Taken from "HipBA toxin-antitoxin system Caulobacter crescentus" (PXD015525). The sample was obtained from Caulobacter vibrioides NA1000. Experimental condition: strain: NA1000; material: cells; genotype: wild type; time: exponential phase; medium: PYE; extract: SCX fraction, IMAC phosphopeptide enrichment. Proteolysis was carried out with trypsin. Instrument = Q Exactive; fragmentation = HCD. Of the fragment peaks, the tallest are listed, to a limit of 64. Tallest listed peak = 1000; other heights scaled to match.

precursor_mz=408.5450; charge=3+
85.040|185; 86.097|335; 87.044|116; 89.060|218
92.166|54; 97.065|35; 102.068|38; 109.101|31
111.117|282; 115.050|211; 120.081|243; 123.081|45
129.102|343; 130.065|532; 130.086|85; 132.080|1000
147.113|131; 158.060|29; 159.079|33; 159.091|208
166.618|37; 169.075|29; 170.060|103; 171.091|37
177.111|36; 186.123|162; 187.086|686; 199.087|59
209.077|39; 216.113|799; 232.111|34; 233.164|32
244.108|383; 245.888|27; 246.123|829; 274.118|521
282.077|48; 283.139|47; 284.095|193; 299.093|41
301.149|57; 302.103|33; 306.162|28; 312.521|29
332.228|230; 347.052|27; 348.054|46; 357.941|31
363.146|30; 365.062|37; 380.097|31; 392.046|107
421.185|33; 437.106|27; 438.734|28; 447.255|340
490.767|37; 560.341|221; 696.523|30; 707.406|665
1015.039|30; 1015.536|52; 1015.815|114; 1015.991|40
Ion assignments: 147.113 = y(1) +K | 332.228 = y(3) +GK | 166.618 = y(3)²⁺ | 447.255 = y(4) +D | 560.341 = y(5) +L | 707.406 = y(6) +F | 490.767 = y(8)²⁺ +SW | 244.108 = b(2) +GW | 129.102 = y(1)-H2O | 130.086 = y(1)-NH3 | 438.734 = y(7)-NH3²⁺ | 216.113 = a(2) | 301.149 = int DGK | 421.185 = int SWF | 86.097 = immonium L/I | 120.081 = immonium F | 159.091 = immonium W
First choice: GWSWFLDGKK
Reliability: 98%
Molecular formula: C60H82N14O14 | Explained intensity: 39% | Bond coverage: 6 of 9 | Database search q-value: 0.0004 | Residues the ladder does not order: G1-W2, S3-W4, G8-K9